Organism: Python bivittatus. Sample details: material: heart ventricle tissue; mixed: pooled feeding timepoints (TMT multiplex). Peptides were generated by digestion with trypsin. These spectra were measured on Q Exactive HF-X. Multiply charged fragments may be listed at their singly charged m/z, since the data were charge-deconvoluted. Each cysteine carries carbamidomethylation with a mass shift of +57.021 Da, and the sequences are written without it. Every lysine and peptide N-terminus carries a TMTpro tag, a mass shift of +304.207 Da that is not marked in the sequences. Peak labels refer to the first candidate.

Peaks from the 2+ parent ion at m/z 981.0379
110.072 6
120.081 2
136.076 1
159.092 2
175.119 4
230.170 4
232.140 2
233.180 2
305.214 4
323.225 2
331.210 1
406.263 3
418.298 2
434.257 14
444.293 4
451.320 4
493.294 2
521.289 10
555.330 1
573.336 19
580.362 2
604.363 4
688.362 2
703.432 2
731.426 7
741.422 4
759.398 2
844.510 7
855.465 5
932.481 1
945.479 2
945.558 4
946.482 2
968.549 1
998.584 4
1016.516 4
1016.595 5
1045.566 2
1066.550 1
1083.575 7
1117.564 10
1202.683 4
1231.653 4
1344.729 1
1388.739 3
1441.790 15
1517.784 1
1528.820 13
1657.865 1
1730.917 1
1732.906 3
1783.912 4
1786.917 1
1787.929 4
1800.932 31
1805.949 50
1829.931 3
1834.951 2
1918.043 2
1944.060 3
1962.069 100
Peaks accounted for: imm. W = 159.092, y(1) = 175.119, y(2) = 232.140, tag ion = 305.214, y(3) = 331.210, a(1) = 406.263, b(1) = 434.257, y(4) = 444.293, a(2) = 493.294, b(2) = 521.289, y(5)-H2O = 555.330, y(5) = 573.336, y(6) = 688.362, a(4) = 703.432, b(4) = 731.426, y(7) = 759.398, b(5) = 844.510, y(8) = 945.479, b(6) = 945.558, y(8) iso1 = 946.482, b(7)-H2O = 998.584, y(9) = 1016.516, b(7) = 1016.595, y(10) = 1117.564, b(8) = 1202.683, b(10) = 1388.739, b(11) = 1517.784
Possible peptides:
1. ESPLITAWADELVGR: near certain
Elemental formula: C82[13C]7H142N20[15N]2O27
Calculated monoisotopic mass: 1960.0590 Da
Mass error: +1.1 ppm
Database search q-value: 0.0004
Observed mass: 1960.061 Da